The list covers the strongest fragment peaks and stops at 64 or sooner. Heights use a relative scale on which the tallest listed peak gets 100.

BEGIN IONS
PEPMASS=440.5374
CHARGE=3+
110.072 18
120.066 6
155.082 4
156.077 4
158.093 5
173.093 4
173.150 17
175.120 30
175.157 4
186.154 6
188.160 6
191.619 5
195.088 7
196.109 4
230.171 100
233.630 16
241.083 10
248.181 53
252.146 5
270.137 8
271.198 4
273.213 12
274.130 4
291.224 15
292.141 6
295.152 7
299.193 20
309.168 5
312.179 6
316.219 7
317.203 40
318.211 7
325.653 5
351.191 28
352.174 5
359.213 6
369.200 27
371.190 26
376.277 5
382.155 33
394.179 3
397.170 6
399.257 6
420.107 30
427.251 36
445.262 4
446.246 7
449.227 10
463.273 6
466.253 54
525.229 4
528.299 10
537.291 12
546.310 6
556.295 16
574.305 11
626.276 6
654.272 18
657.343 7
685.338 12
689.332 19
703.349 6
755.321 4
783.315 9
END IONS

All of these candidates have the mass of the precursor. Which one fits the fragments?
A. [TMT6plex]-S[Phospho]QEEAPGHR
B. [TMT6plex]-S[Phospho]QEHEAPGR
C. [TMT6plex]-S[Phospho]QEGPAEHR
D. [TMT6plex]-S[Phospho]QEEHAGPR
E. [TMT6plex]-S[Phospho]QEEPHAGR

A, sequence [TMT6plex]-S[Phospho]QEEAPGHR.

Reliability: confident
Fragment ions: 230.171 (tag ion), 466.253 (y4), 427.251 (b2-H3PO4), 175.120 (y1), 351.191 (y3-H2O), 369.200 (y3), 110.072 (immonium H), 654.272 (b3), 233.630 (y4 2+), 556.295 (b3-H3PO4), 685.338 (b4-H3PO4), 537.291 (y5), 449.227 (y4-NH3), 783.315 (b4), 295.152 (y2-NH3), 292.141 (int PGH), 397.170 (b1), 626.276 (a3), 312.179 (y2), 352.174 (y3-NH3), 158.093 (y1-NH3), 755.321 (a4), 525.229 (b2)